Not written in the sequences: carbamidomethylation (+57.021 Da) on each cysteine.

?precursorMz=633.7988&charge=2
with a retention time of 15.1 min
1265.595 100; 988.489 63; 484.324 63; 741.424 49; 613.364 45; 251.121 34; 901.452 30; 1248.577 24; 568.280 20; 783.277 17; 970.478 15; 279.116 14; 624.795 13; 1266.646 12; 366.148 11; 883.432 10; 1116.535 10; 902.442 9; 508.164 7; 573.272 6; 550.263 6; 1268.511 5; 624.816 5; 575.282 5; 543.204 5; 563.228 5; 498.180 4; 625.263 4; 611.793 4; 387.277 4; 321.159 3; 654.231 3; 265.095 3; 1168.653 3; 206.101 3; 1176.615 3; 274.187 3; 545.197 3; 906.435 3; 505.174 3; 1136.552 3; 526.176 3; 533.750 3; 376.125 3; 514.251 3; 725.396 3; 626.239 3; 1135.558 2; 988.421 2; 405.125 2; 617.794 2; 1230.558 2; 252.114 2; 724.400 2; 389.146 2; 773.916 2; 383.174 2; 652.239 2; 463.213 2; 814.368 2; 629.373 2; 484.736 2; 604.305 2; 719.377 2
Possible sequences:
#1 MFSCQEPLVR (confidence 99%)
Mods: only the fixed ones
Formula: C54H87N15O16S2
Intensity explained: 61%
Cleavages seen: 7 of 9
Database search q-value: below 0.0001
Protein's organism: Akkermansia muciniphila
Order not shown by the fragments: P7-L8, V9-R10
Explained peaks: 251.121 a2; 274.187 y2; 279.116 b2; 366.148 b3; 376.125 SCQ internal; 484.324 y4; 498.180 a4; 508.164 b4-H2O; 526.176 b4; 568.280 y9++; 613.364 y5; 624.795 p-H2O++; 626.239 a5; 654.231 b5; 724.400 y6-NH3; 741.424 y6; 783.277 b6; 883.432 y7-H2O; 901.452 y7; 970.478 y8-H2O; 988.489 y8; 1135.558 y9; 1136.552 y9 M+1

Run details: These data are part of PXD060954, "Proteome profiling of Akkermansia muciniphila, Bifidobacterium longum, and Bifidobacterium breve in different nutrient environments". This sample is of Akkermansia muciniphila ATCC BAA-835 origin. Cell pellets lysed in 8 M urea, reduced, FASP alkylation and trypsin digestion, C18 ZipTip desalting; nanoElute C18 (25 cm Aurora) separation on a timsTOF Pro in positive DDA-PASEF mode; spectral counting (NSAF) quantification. Sample conditions: strain: ATCC BAA-835; treatment: monoculture; medium: BHI base medium; material: cell pellet; time: 24 h. Cleavage enzyme: trypsin. The data come from timsTOF Pro.